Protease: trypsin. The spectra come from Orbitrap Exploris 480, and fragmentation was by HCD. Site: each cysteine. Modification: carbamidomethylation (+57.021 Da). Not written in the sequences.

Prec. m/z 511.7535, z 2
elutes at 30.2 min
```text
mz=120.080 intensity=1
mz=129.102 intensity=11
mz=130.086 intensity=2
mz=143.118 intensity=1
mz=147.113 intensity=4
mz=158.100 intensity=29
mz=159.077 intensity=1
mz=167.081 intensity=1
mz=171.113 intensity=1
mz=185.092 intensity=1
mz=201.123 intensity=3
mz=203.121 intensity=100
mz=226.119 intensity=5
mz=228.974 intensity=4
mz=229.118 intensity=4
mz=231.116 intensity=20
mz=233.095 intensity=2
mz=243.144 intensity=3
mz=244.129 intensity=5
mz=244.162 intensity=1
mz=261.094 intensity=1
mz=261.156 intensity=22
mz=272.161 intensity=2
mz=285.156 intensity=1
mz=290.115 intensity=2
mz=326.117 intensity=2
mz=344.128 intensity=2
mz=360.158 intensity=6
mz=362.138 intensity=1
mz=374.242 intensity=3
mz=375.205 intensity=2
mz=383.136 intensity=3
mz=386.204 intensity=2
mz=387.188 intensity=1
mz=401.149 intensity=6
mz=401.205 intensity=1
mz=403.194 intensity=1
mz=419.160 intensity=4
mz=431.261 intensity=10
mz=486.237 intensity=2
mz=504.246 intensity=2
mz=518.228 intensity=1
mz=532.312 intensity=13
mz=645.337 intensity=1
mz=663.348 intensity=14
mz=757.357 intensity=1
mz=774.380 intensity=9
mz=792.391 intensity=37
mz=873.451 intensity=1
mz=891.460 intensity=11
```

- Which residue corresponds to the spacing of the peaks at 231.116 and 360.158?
  The residue mass of glutamate (E) is 129.043, which matches the gap of 129.042.

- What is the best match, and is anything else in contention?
  MVEMTGINK (0.99)

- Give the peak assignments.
  203.121  a2
792.391  y7
261.156  y2
231.116  b2
663.348  y6
532.312  y5
129.102  y1-H2O
891.460  y8
431.261  y4
774.380  y7-H2O
360.158  b3
244.129  y2-NH3
229.118  internal VE
419.160  internal EMTG
147.113  y1
201.123  internal VE-CO
374.242  y3
243.144  y2-H2O
344.128  internal EMT-H2O
233.095  internal MT
272.161  internal TGI
386.204  internal TGIN
290.115  internal MTG
130.086  y1-NH3
645.337  y6-H2O
285.156  internal GIN
143.118  internal GI-CO
171.113  internal GI
873.451  y8-H2O
362.138  internal EMT
159.077  internal TG

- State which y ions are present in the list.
  y1, y2, y3, y4, y5, y6, y7 and y8.